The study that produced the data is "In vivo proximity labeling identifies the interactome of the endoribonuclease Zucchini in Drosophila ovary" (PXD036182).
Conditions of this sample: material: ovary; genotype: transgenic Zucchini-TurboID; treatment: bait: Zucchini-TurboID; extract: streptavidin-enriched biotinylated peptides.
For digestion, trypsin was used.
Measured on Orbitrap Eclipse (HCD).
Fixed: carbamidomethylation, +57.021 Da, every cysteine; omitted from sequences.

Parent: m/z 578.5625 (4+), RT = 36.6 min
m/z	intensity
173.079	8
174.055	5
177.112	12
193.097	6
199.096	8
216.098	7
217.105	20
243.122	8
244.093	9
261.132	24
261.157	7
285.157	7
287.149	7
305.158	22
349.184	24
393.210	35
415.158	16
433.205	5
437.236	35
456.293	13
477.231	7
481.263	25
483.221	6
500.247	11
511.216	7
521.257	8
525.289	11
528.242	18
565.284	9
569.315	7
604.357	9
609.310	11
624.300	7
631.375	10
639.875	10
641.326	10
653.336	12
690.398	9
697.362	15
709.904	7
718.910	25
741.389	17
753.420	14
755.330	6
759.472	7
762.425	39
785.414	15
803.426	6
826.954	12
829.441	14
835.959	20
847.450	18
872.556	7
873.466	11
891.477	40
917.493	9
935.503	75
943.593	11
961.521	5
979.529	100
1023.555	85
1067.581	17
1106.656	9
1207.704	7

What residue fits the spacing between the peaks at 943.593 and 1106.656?
The difference is 163.063, which corresponds to tyrosine (Y), residue mass 163.063.

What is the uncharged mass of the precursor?
The calculation (m/z − 1.00728) × 4 returns 2310.221 Da.

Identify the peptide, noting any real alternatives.
NENGIIFSGTATYALKKELNK - 99%

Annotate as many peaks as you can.
216.098 = a2 | 244.093 = b2 | 261.157 = y2 | 285.157 = int(NGI) | 415.158 = b4 | 500.247 = a5 | 511.216 = b5-NH3 | 528.242 = b5 | 604.357 = y10++ | 624.300 = b6-NH3 | 631.375 = y5 | 639.875 = y11++ | 641.326 = b6 | 690.398 = y12++ | 709.904 = y13-H2O++ | 718.910 = y13++ | 753.420 = y14-H2O++ | 759.472 = y6 | 762.425 = y14++ | 826.954 = y15-H2O++ | 835.959 = y15++ | 872.556 = y7 | 943.593 = y8 | 1106.656 = y9 | 1207.704 = y10

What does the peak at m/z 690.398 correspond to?
Ion: y12++. m/z: 690.398. Corresponds to the last 12 residues (TATYALKKELNK), charge 2+.

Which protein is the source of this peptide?
Apolipophorins (apolpp, Q9V496), residues 1960 to 1980.

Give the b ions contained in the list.
b2, b4, b5 and b6.